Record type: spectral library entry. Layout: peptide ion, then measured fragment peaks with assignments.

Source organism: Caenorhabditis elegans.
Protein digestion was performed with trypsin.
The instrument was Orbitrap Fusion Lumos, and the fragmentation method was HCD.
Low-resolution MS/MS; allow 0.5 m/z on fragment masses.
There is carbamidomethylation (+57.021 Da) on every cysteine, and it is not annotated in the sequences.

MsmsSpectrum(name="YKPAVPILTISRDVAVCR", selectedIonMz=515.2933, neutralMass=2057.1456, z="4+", data=[(211.23,5),(211.99,2),(245.15,2),(257.67,3),(266.17,6),(268.16,8),(279.21,3),(280.12,2),(287.17,2),(292.16,4,"b2"),(314.73,10),(318.18,2),(325.21,3),(327.26,2),(328.75,20,"b6^2"),(329.38,3),(384.27,2),(385.37,2),(391.37,2),(396.43,5),(402.38,2),(424.32,9),(425.34,3),(427.67,4),(434.44,2),(440.20,2),(441.81,3),(445.14,2),(466.06,2),(470.26,3),(478.46,4),(481.99,14,"y8^2"),(487.11,2),(489.36,2),(492.52,2),(494.18,2),(497.40,3),(500.73,10,"y13^3"),(501.55,3),(502.29,3),(505.25,3,"y4"),(506.52,6),(508.49,3),(510.08,3),(510.95,2),(536.03,2),(538.61,21,"y9^2"),(542.48,8,"b15^3 or b5-NH3"),(548.42,2),(555.16,3),(555.81,4),(557.30,9),(559.37,10,"b5"),(561.56,2),(567.15,3),(572.57,3),(573.60,2),(577.30,3),(580.37,4),(583.47,3),(588.96,83,"y10^2"),(590.19,4),(594.09,3),(596.06,2),(601.20,2),(605.45,3),(606.46,2),(614.91,2),(618.26,2),(620.61,4),(627.19,2),(634.16,2),(636.57,9,"y11-H2O^2"),(639.23,3),(645.55,100,"y11^2"),(647.26,3),(648.70,2),(651.23,12),(652.88,2),(656.33,3,"b6"),(660.70,3),(664.72,2),(671.81,3),(683.42,2),(689.48,2),(692.76,2),(693.40,3),(702.18,23,"y12^2"),(707.03,3),(707.85,3),(728.24,2),(741.61,12),(742.90,3),(750.58,36,"y13^2"),(764.01,2),(769.37,9,"b7"),(770.45,4,"b7 M+1"),(826.74,3),(844.36,2),(861.26,2)])
Conf.: 99%

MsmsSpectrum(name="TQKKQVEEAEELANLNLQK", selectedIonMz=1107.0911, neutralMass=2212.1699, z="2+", data=[(228.07,9),(230.15,41,"b2"),(240.06,16),(257.27,12),(275.26,22,"y2"),(341.11,16,"b3-NH3"),(358.25,10,"b3"),(386.23,10),(388.36,24,"y3"),(433.33,12),(452.07,11),(457.33,9),(486.40,50,"b4"),(502.38,41,"y4"),(503.29,17,"y4 M+1"),(520.35,9),(523.96,9),(525.37,9),(541.28,14),(543.12,10),(596.48,10),(608.66,9),(612.09,12),(614.34,45,"b5"),(615.19,27),(651.15,9),(685.17,12),(690.03,9),(695.68,22),(705.44,12),(707.36,12),(707.98,13),(713.58,47,"b6"),(714.32,13),(727.03,9),(729.45,37,"y6"),(730.53,13,"y6 M+1"),(738.91,10),(752.56,10),(774.36,9),(800.37,33,"y7"),(801.57,31),(820.41,14),(821.67,9),(830.76,9),(838.79,14),(842.71,9),(874.93,10),(900.00,10),(913.66,39,"y8 or b16^2"),(920.83,9),(929.01,45),(929.75,11),(931.33,11),(932.20,11),(942.64,11),(954.35,12,"b8-NH3"),(960.69,19),(967.99,25),(970.42,21),(971.15,29),(972.00,10),(984.40,12),(992.79,93,"y17^2"),(993.42,23),(1001.05,21),(1017.50,9),(1025.36,16),(1026.33,10),(1034.62,50),(1042.45,47,"y9 or b9"),(1043.29,37),(1057.42,10),(1074.71,20),(1077.40,14),(1081.34,11),(1084.75,11),(1090.11,40),(1097.32,14),(1098.45,53,"precursor-H2O^2"),(1099.28,100),(1103.23,11),(1110.71,9),(1123.57,19),(1132.64,15),(1139.72,10),(1160.61,11),(1171.54,28,"y10 or b10"),(1172.52,10),(1175.52,12),(1242.62,10,"y11"),(1243.62,18),(1244.23,9),(1271.10,10),(1289.20,9),(1300.45,15,"b11"),(1301.41,17),(1370.28,9),(1371.60,24,"y12"),(1373.23,14)])
Conf.: 99%

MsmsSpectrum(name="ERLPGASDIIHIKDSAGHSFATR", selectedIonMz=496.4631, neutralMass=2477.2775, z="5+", data=[(201.10,8),(202.97,5),(223.19,7),(225.76,9),(239.83,4),(251.14,11),(256.20,4),(268.16,7),(269.08,8,"b2-NH3"),(277.14,4),(286.21,13,"b2"),(298.70,15),(312.89,9,"b6^2"),(316.26,7),(347.28,9,"y3"),(359.90,11,"y6^2"),(364.32,4),(371.08,6),(372.28,6),(381.29,13,"b3-H2O"),(382.24,5),(386.85,4),(388.40,7),(399.49,39,"b3"),(409.90,5),(413.92,4),(424.02,10,"y8^2"),(460.17,12),(464.80,11),(466.33,6),(467.31,21,"y9^2"),(470.49,13,"b9^2 or y13-H2O^3"),(476.51,52,"y13^3"),(480.32,5),(485.51,10),(489.59,28),(491.93,6),(493.05,18,"precursor-H2O^5"),(494.36,10,"y4"),(508.01,10),(508.67,4),(514.16,55,"y14^3"),(514.93,7),(516.41,5),(520.96,13),(522.84,7),(524.66,6),(525.52,19),(527.63,4),(535.23,26),(536.65,10),(538.51,8),(545.86,13),(551.92,55,"y15^3"),(553.36,48,"b5"),(554.44,24),(555.43,5),(578.37,11),(580.17,9),(581.34,25,"y5"),(582.43,14),(584.26,14),(586.85,34),(588.11,6),(589.05,31,"y11^2"),(590.32,59,"y16^3"),(593.41,4),(596.38,16,"a6"),(600.26,4),(606.40,11,"b6-H2O"),(607.41,6),(610.72,9),(613.32,19),(615.10,33),(618.65,5),(619.42,100,"y17^3"),(622.81,6),(624.31,30,"b6"),(625.32,14,"b6 M+1"),(637.19,18),(638.82,4),(643.08,19,"b12-H2O^2 or y18^3"),(643.99,18),(645.66,33,"y12^2"),(656.12,16),(662.05,26,"y19^3"),(668.26,4),(672.69,25),(681.37,4),(701.24,5),(711.32,4,"b7"),(714.28,39,"y13^2"),(770.56,13,"y14^2"),(775.38,7,"y7"),(826.36,7,"b8"),(827.36,5,"b8 M+1"),(928.31,4),(933.47,5,"y9"),(1048.43,4,"y10"),(1176.59,4,"y11")])
Conf.: 99%

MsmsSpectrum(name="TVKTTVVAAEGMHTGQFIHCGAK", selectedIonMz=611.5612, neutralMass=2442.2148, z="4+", data=[(201.06,10),(209.99,8),(279.29,8),(284.33,9),(286.72,9,"y5^2"),(293.16,7),(293.96,6),(302.00,12),(343.54,6),(355.08,6),(356.07,8),(356.99,6),(357.64,10),(358.39,20),(365.39,7),(386.59,8),(401.03,14,"b8^2"),(402.22,5),(414.51,10),(415.25,6),(419.34,5),(430.35,16,"b4"),(435.30,11,"y4"),(436.38,8),(479.49,8),(482.27,10,"y13^3"),(513.44,6,"b5-H2O"),(520.82,5),(529.42,9,"b11^2"),(530.68,5),(531.49,6,"b5"),(536.48,8),(537.27,6),(548.77,23,"y15^3"),(549.72,5),(557.43,22),(559.67,6),(561.83,29),(572.61,49,"y16^3 or y5"),(585.26,6),(586.37,16),(595.38,5),(597.80,7),(600.79,12),(602.54,6),(603.65,6),(605.68,13,"y17^3"),(607.32,28,"precursor-H2O^4"),(619.64,9),(622.55,8),(628.58,23,"y11^2"),(630.40,31,"b6"),(631.55,12,"b6 M+1"),(638.73,6),(649.63,5),(650.60,5),(659.12,8),(672.41,5),(685.11,9),(686.48,7),(690.92,6),(693.85,6,"y12^2"),(696.43,6),(700.10,7),(701.50,6),(705.95,5),(706.88,6),(714.37,10),(721.10,5),(722.71,48,"y13^2"),(729.45,10,"b7"),(743.10,11),(744.08,8),(748.78,35,"y21^3"),(754.56,5),(777.99,9),(778.75,10),(784.92,6),(787.04,35,"y14^2"),(791.96,5),(799.27,7),(800.50,11,"b8"),(804.19,6),(807.93,6),(808.75,9),(813.62,10),(822.71,70,"y15^2"),(848.92,12),(849.57,8),(858.16,100,"y16^2"),(859.09,19),(865.10,13),(865.98,7),(898.38,6),(907.56,28,"y17^2"),(908.17,18),(957.24,10,"y18^2"),(1007.76,6,"y19^2"),(1017.50,11,"y9"),(1057.98,6)])
Conf.: 99%

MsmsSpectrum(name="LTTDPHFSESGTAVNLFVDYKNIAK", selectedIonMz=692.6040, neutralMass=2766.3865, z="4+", data=[(215.15,21,"b2"),(216.10,8),(218.13,6,"y2"),(235.26,12),(240.16,5),(299.17,5),(375.45,5),(431.23,6,"b4"),(476.11,6),(506.62,5),(521.41,6),(549.72,12),(555.18,5),(557.32,9),(573.43,5,"y5"),(575.22,7),(590.45,5),(593.14,5),(598.07,7),(606.29,5),(607.83,6),(615.23,6),(621.29,8),(628.14,5),(632.16,6),(638.47,14),(651.48,5),(655.44,12),(660.03,7),(663.05,18,"y11^2"),(664.13,10),(671.41,7),(672.45,5),(674.67,11),(679.37,5),(681.11,8),(684.09,19),(688.37,8,"precursor-H2O^4"),(689.43,6),(702.10,5),(712.28,7),(712.96,7),(714.71,5),(716.96,6),(718.95,13),(723.19,7),(728.91,5),(730.14,8),(733.26,8),(736.49,10,"y6"),(737.76,38),(743.58,9),(747.88,17,"y13^2"),(748.99,5),(756.49,7),(764.37,9),(768.04,6),(774.46,29),(780.01,100),(781.22,5),(783.77,6),(789.01,6),(790.64,7),(792.65,5),(794.00,5),(796.26,6),(804.61,5),(805.98,5),(810.37,5),(812.53,7,"b7"),(813.94,36),(826.35,5),(827.15,8,"y15^2 or b16-H2O^2"),(833.79,6),(835.63,10),(836.28,12,"b16^2"),(843.44,6),(846.46,5),(851.86,45,"y23^3"),(853.54,8),(858.56,5),(870.51,5,"y16^2"),(879.88,10),(885.84,22),(892.69,5),(901.55,6),(914.40,6),(920.95,5),(922.39,6),(950.43,16,"y8"),(951.34,17),(956.47,9),(978.85,14,"y18^2"),(1020.80,13),(1052.39,23,"y19^2"),(1097.57,20,"y9"),(1098.65,11,"y9 M+1"),(1105.58,7),(1210.80,6),(1324.82,8,"y11")])
Conf.: 99%